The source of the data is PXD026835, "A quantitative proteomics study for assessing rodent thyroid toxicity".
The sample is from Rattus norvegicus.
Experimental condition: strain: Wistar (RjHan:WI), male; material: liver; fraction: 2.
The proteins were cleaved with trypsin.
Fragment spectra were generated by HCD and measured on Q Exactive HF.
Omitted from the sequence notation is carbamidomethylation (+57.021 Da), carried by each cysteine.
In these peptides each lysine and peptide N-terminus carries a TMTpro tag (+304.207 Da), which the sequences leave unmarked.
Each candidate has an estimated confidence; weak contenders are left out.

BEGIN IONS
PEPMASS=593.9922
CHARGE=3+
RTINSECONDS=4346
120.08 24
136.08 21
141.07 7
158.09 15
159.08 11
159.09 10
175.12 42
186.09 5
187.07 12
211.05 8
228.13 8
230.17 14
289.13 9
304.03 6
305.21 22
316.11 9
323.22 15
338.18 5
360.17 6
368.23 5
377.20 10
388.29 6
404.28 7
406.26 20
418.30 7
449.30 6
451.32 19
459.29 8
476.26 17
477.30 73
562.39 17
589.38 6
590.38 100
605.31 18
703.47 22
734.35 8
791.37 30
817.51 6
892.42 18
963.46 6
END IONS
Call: TALINATGEEVAMR
How sure: 0.99
PTMs: only the fixed ones
Elemental formula: C69[13C]7H131N19[15N]2O25S
Matched intensity: 77%
Backbone bonds with an ion: 12 of 13
Stretches of unproven order: A12-M13
Marked peaks:
- 141.07: int(TG-H2O)
- 158.09: y1-NH3
- 159.08: int(TG)
- 175.12: y1
- 186.09: int(NA)
- 187.07: int(GE)
- 228.13: int(IN)
- 289.13: y2-NH3
- 305.21: tag ion
- 316.11: int(GEE)
- 360.17: y3-NH3
- 377.20: y3
- 406.26: b1
- 449.30: a2
- 459.29: b2-H2O
- 476.26: y4
- 477.30: b2
- 562.39: a3
- 590.38: b3
- 605.31: y5
- 703.47: b4
- 734.35: y6
- 791.37: y7
- 817.51: b5
- 892.42: y8
- 963.46: y9